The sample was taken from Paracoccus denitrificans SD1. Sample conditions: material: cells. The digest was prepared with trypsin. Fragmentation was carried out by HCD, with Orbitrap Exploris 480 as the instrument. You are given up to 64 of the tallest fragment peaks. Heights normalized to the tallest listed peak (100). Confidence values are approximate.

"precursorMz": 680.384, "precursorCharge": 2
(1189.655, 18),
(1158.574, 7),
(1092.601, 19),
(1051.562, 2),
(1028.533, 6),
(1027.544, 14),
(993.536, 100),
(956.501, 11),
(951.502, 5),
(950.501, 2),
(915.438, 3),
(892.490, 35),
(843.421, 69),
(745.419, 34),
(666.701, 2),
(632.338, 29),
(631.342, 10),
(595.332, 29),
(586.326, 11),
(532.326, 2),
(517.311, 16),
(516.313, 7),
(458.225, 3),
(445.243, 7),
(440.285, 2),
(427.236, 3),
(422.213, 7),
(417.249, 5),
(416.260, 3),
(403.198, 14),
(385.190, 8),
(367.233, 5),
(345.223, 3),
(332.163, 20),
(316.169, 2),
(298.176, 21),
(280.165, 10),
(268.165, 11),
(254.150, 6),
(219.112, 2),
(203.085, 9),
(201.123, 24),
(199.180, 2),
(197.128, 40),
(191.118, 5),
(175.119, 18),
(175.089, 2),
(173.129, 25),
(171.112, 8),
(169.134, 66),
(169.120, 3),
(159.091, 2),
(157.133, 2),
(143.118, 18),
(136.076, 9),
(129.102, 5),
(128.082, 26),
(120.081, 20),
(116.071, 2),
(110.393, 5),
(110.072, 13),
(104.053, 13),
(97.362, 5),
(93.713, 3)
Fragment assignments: 993.536: y9+, 169.134: internal PV-CO, 197.128: internal PV, 892.490: y8+, 745.419: y7+, 632.338: y6+, 595.332: y11++, 173.129: internal VT-CO, 201.123: internal VT, 298.176: internal PVT, 120.081: imm F, 1092.601: y10+, 175.119: y1+, 143.118: a2+, 1189.655: y11+, 517.311: y5+, 268.165: b3+, 586.326: y11-H2O++, 280.165: internal PVT-H2O, 171.112: b2+, 445.243: internal PVTF, 367.233: b4+, 345.223: y3+, 416.260: y4+
Peptide call: GLPVTFLDTAGLR - confident
PTMs: none
Intensity explained: 64%
Bond coverage: 10 of 12
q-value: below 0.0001
Source protein: tRNA modification GTPase MnmE (mnmE, A1AXX6)
Residues: 258-270
Taxon: Paracoccus denitrificans